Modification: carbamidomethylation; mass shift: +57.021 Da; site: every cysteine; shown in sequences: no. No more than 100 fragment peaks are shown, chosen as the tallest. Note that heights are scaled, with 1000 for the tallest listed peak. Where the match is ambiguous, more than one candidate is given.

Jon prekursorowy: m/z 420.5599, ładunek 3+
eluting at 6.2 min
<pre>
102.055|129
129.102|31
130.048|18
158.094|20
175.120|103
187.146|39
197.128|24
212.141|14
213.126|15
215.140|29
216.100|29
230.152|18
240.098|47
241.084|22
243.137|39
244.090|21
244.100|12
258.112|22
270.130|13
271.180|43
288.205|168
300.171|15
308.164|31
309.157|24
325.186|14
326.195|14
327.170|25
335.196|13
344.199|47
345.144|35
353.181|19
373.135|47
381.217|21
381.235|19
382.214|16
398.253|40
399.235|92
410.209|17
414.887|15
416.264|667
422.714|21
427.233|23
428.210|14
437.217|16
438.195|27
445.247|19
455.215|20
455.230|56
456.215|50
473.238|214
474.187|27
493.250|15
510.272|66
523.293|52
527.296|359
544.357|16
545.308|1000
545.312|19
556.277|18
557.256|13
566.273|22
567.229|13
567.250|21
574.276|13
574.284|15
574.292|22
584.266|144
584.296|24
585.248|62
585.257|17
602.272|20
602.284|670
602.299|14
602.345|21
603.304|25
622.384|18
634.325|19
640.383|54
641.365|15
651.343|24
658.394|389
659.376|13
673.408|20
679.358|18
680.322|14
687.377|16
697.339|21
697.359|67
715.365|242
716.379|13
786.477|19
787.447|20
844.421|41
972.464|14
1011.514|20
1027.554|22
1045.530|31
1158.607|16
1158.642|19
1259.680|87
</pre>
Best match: KTNEELEQIR (prob. 0.99)
Modifications: none; Formula: C52H90N16O20; Cleavages seen: 8 of 9; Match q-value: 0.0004; Protein match: Troponin T (A0A913HB44); Species: Strongyloides stercoralis; Neutral mass: 1258.658 Da; Order not shown by the fragments: K1-T2
Identified fragments: {"y4": 545.308, "b5": 602.284, "y3": 416.264, "y5": 658.394, "y4-H2O": 527.296, "b6": 715.365, "b4": 473.238, "y2": 288.205, "b5-H2O": 584.266, "Imm-E": 102.055, "y1": 175.120, "y3-NH3": 399.235, "b6-H2O": 697.359, "b5-NH3": 585.248, "b4-H2O": 455.230, "y5-H2O": 640.383, "b4-NH3": 456.215, "b3": 344.199, "int. NEE": 373.135, "int. EQ-H2O": 240.098, "y2-NH3": 271.180, "b7": 844.421, "y3-H2O": 398.253, "int. EL": 243.137, "int. TNE": 345.144, "int. EL-CO": 215.140, "int. TN": 216.100, "int. TNEE": 474.187, "b3-NH3": 327.170, "int. EQ": 258.112, "b7++": 422.714, "y6": 787.447, "y1-NH3": 158.094, "a4": 445.247, "b2": 230.152, "a6": 687.377, "p-NH3+++": 414.887, "y5-NH3": 641.365, "a5": 574.284, "b2-NH3": 213.126, "b2-H2O": 212.141, "b8": 972.464}

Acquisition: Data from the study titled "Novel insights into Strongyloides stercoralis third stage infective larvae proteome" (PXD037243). The sample originates from Strongyloides stercoralis. Experimental condition: material: infective third-stage larvae (iL3); time: 3 days agar plate culture; extract: RapiGest SF in TEAB lysate, tryptic digest. Protein cleavage by trypsin. Instrument | TripleTOF 5600.